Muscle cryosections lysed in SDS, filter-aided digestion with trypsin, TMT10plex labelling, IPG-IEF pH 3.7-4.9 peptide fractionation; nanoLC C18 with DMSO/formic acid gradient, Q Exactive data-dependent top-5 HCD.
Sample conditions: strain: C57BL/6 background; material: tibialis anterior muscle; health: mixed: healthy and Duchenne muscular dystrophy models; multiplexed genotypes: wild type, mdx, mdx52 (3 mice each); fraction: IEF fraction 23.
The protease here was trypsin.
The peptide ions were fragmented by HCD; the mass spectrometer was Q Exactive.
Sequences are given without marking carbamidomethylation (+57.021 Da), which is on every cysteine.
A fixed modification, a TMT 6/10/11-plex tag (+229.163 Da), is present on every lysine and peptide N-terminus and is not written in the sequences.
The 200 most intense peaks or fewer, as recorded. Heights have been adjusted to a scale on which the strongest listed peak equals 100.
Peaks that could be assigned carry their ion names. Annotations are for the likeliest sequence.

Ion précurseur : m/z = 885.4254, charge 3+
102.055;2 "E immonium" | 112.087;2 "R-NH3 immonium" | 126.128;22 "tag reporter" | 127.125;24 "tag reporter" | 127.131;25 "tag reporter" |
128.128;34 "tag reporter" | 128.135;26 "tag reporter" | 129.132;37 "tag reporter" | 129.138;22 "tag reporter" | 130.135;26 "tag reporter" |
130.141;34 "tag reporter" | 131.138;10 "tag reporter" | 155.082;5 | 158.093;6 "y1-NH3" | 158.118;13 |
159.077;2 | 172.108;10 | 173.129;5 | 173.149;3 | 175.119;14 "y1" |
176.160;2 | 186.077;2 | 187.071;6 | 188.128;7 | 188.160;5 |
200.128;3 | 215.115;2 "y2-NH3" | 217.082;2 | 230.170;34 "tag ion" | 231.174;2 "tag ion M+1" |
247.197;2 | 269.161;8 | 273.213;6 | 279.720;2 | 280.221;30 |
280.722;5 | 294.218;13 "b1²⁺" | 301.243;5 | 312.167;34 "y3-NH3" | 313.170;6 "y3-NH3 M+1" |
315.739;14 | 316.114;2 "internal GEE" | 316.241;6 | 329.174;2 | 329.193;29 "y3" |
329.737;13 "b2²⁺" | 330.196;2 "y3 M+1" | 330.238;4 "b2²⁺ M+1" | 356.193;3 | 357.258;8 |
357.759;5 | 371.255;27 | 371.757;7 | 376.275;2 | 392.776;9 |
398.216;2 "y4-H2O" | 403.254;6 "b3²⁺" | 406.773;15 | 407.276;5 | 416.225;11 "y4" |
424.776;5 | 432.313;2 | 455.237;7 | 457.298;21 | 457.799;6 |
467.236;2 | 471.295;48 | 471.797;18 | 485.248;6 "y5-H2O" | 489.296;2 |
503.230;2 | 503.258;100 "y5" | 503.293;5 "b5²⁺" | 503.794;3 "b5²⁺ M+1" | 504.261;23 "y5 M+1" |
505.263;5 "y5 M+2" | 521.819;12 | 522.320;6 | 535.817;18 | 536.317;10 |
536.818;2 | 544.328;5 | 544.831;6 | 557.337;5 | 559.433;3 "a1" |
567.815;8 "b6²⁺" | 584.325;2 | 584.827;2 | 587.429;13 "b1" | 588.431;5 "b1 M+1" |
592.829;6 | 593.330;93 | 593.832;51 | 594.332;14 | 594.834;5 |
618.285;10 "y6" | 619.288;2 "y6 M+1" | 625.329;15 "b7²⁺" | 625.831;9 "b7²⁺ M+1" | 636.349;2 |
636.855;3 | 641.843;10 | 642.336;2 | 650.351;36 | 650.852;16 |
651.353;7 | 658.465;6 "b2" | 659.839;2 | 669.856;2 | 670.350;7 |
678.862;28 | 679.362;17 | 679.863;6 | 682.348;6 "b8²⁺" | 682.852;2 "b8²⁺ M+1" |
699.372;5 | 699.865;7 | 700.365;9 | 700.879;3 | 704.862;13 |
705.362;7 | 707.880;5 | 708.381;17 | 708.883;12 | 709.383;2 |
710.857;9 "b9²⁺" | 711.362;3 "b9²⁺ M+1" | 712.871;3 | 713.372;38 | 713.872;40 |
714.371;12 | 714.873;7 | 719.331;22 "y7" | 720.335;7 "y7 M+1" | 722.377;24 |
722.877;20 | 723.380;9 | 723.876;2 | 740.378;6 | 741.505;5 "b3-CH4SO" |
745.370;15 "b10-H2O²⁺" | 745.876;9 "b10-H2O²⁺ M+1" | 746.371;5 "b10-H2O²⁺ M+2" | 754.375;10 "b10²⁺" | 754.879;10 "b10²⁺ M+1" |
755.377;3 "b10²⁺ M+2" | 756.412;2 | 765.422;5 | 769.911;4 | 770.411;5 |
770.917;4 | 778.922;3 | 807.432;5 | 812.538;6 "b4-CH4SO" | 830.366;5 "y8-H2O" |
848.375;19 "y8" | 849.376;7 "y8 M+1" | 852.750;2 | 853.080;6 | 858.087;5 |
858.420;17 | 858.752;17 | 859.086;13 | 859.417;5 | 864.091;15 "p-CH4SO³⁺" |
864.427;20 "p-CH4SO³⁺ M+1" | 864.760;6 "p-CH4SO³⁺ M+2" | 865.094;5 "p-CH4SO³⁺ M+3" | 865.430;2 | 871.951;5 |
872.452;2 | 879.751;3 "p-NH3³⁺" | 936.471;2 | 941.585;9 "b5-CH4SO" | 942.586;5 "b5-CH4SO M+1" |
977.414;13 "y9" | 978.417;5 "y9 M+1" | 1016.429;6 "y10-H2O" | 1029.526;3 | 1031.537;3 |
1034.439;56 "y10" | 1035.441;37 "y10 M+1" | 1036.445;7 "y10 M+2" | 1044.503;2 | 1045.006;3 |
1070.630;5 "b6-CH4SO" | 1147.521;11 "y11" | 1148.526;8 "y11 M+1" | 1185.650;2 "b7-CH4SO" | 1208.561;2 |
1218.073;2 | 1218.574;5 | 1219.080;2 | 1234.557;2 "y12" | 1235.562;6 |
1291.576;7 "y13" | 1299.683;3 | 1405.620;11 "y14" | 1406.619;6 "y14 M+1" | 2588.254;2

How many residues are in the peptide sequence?
21 residues in total.

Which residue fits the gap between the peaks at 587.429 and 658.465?
For a gap of 71.036, the match is alanine (A), with residue mass 71.037.

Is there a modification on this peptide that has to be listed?
Yes, it is modified: oxidation on M3.

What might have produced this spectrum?
KAM(ox)AEEDNGSIGEETDSSPGR
Reliability: 0.99
Next best: none